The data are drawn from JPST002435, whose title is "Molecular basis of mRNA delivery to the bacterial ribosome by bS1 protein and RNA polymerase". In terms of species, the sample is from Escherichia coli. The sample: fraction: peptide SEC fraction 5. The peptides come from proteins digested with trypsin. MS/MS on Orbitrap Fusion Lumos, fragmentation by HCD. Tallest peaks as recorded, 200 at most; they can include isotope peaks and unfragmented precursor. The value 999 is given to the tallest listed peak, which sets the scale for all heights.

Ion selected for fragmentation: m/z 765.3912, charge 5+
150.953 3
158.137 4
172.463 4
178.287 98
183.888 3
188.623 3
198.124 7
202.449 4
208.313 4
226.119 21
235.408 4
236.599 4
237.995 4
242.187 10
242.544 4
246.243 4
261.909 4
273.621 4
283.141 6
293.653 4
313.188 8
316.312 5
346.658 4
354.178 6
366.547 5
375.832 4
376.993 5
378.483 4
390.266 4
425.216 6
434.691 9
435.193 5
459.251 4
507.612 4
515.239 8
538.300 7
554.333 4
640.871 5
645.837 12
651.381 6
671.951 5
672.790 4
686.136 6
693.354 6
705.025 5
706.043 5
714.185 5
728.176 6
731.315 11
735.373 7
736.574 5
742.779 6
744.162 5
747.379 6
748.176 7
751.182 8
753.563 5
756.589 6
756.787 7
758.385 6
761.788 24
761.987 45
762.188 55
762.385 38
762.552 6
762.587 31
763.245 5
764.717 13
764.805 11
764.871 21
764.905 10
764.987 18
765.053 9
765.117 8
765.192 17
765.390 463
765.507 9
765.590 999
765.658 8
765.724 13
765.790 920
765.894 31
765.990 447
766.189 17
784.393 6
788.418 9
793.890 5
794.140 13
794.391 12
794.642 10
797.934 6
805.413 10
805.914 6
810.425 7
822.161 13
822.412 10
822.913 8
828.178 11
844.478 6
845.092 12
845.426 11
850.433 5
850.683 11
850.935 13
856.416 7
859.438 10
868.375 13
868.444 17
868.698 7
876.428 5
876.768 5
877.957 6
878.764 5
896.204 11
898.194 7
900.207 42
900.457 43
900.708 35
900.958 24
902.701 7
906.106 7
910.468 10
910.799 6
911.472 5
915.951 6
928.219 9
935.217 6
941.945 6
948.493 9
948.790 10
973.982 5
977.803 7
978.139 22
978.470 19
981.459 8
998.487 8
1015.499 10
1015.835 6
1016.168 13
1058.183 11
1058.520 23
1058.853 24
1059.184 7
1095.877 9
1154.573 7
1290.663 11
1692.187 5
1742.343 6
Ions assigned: y4 (515.239), y6 (731.315), y7 (868.375), y7++ (434.691), y8 (981.459), y11 (1290.663), y11++ (645.837), y14++ (805.413), y17++ (973.982), y23+++ (906.106), y25+++ (948.790), y26+++ (977.803), y27+++ (1015.499), y29+++ (1058.183), y30+++ (1095.877), b2 (226.119), b3 (283.141), b4 (354.178), b5 (425.216), b6 (538.300), b7 (651.381), b25+++ (845.092), b27+++ (910.468), a2 (198.124), precursor-H2O^5 (761.788), precursor-NH3^5 (761.987), precursor^5 (765.390), GAAI internal (313.188), y7++ iso1 (435.193), precursor-NH3^5 iso1 (762.188), precursor-NH3^5 iso2 (762.385), precursor-NH3^5 iso3 (762.587), precursor^5 iso1 (765.590), precursor^5 iso2 (765.790), precursor^5 iso3 (765.990), y14++ iso1 (805.914), b25+++ iso1 (845.426), b27+++ iso1 (910.799), y26+++ iso1 (978.139), y26+++ iso2 (978.470), y27+++ iso1 (1015.835), y27+++ iso2 (1016.168), y29+++ iso1 (1058.520), y29+++ iso2 (1058.853), y29+++ iso3 (1059.184)
Best hit: PQGAAILGAISGAHHVHQMAEHYGVPVILHTDHC(cam)AK, probability 0.99
Modifications: carbamidomethylation on C34
Formula: C168H260N52O47S2
Error: +5.3 ppm
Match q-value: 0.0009
Source protein: Fructose-bisphosphate aldolase class 2 (fbaA, P0AB72)
Organism: Escherichia coli
Observed mass: 3821.920 Da
Peptide ends: one end was not made by the enzyme
Order not shown by the fragments: P1-Q2, G8-A9, G12-A13, H14-M19, A20-H22, Y23-V25, P26-V27, T31-D32, H33-K36